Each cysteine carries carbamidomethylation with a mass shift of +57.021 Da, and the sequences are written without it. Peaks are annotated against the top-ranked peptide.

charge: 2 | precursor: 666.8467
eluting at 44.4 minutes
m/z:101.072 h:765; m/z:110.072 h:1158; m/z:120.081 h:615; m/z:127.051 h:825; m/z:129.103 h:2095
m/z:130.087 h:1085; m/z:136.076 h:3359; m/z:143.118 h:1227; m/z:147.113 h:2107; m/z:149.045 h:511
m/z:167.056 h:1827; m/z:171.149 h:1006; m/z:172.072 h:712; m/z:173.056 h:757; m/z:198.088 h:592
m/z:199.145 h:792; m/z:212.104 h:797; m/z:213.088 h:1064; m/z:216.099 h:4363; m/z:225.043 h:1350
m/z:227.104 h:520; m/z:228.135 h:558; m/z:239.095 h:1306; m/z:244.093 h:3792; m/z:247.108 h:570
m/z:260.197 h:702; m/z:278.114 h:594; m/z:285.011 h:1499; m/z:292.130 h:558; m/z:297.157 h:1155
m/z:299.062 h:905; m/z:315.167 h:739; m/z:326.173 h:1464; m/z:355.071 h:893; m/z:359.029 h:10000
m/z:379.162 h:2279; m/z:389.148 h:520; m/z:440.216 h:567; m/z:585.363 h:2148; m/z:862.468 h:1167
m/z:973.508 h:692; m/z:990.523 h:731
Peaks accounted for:
y1 147.113
y2 260.197
y5 585.363
y7 862.468
y8 990.523
b2 173.056
b3 244.093
y1-H2O 129.103
y1-NH3 130.087
y8-NH3 973.508
a3 216.099
PDI internal 326.173
NPDI internal 440.216
immonium Q 101.072
immonium Y 136.076
Sequences that fit: {"GDAVQYNPDIIK": "99%"}
Chemical formula: C59H93N15O20
Precursor mass error: +5.0 ppm
Matched intensity: 43%
Source protein: Complement component C8 beta chain (C8B, A0A3Q2LBD1)
Residues: 453-464
Cleavage: one end was not made by the enzyme

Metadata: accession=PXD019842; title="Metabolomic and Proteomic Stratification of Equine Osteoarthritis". Sampled organism(s): Equus caballus. Experimental condition: material: synovial fluid; extract: ProteoMiner depleted. The peptides come from proteins digested with trypsin. What were the spectra measured on? Q Exactive.